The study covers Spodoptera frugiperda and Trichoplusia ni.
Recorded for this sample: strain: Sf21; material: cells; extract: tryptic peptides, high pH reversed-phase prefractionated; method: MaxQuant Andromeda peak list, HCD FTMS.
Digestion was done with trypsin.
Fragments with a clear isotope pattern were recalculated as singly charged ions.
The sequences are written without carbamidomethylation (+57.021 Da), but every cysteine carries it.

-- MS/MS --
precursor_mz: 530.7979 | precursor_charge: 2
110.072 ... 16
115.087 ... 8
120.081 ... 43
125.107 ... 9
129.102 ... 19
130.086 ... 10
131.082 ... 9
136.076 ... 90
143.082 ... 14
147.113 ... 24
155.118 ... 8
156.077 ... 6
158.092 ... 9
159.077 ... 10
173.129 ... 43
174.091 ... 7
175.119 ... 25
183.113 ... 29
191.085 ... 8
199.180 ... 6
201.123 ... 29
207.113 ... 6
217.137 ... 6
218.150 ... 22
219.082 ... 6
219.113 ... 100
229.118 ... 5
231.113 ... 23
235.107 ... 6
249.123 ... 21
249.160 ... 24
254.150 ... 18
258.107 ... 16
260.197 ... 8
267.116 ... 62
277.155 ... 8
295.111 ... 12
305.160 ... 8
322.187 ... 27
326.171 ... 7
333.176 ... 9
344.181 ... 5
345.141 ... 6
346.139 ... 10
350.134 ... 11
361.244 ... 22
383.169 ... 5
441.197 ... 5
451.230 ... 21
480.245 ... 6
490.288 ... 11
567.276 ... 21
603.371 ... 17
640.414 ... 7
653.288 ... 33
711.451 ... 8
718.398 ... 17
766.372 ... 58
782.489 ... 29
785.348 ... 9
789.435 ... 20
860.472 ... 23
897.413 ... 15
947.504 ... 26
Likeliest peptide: LSAADIETLK - 99%
Explained intensity: 29%
Bond coverage: 9 of 9
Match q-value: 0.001
Protein: tRNA (adenine(58)-N(1))-methyltransferase non-catalytic subunit TRM6 (LOC118263115, A0A9R0CVN9)
Protein positions: 101-110
Observed mass: 1059.581 Da
Residues the ladder does not order: none
Labelled peaks:
129.102,y1-H2O
130.086,y1-NH3
147.113,y1
173.129,a2
183.113,b2-H2O
201.123,b2
254.150,b3-H2O
258.107,int AAD
260.197,y2
326.171,int IET-H2O
344.181,int IET
345.141,int SAAD
361.244,y3
490.288,y4
603.371,y5
718.398,y6
789.435,y7
860.472,y8
947.504,y9